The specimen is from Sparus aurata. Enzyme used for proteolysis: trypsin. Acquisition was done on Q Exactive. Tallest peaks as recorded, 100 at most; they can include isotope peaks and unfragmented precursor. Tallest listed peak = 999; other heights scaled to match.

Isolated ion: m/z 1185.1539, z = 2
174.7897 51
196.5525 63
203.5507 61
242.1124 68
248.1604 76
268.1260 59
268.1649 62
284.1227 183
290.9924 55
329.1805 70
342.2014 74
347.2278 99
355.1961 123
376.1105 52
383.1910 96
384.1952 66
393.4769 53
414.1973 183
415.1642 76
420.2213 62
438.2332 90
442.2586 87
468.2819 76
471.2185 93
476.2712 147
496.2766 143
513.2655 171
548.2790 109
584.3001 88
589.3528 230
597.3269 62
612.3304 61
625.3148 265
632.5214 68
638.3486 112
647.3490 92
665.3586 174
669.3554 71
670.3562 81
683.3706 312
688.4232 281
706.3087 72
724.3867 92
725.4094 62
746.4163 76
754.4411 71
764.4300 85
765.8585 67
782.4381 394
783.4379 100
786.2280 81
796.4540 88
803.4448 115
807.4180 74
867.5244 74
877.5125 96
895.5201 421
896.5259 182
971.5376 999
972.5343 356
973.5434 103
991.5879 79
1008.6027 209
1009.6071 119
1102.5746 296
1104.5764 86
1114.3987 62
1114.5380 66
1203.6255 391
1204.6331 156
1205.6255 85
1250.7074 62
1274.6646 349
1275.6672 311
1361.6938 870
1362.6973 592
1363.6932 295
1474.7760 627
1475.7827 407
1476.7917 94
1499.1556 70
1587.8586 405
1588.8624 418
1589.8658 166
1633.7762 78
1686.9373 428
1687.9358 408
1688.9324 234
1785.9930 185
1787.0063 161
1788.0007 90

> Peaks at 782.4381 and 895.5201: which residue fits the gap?
Observed 113.0820, residue mass 113.0841, matched to leucine or isoleucine (L/I).

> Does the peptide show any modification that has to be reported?
None.

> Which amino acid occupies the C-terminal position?
K, that is, lysine.

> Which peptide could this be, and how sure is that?
LGPSTQVVLLSATMPADVLEVTK [confident, 99%]

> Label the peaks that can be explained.
242.1124: internal GPS | 248.1604: y2 | 268.1649: b3 | 284.1227: internal PAD | 329.1805: internal TQV | 342.2014: internal VLE | 347.2278: y3 | 355.1961: b4 | 383.1910: internal PADV | 414.1973: internal PSTQ | 415.1642: internal MPAD | 438.2332: b5-H2O | 476.2712: y4 | 496.2766: internal PADVL | 513.2655: internal PSTQV | 584.3001: b6 | 589.3528: y5 | 612.3304: internal PSTQVV | 625.3148: internal PADVLE | 665.3586: b7-H2O | 683.3706: b7 | 688.4232: y6 | 754.4411: a8 | 764.4300: b8-H2O | 782.4381: b8 | 783.4379: b8 iso1 | 803.4448: y7 | 867.5244: a9 | 877.5125: b9-H2O | 895.5201: b9 | 896.5259: b9 iso1 | 971.5376: y9 | 972.5343: y9 iso1 | 973.5434: y9 iso2 | 991.5879: b10-NH3 | 1008.6027: b10 | 1009.6071: b10 iso1 | 1102.5746: y10 | 1203.6255: y11 | 1204.6331: y11 iso1 | 1250.7074: b13-NH3 | 1274.6646: y12 | 1275.6672: y12 iso1 | 1361.6938: y13 | 1362.6973: y13 iso1 | 1363.6932: y13 iso2 | 1474.7760: y14 | 1475.7827: y14 iso1 | 1476.7917: y14 iso2 | 1587.8586: y15 | 1588.8624: y15 iso1 | 1589.8658: y15 iso2 | 1686.9373: y16 | 1687.9358: y16 iso1 | 1688.9324: y16 iso2 | 1785.9930: y17 | 1787.0063: y17 iso1 | 1788.0007: y17 iso2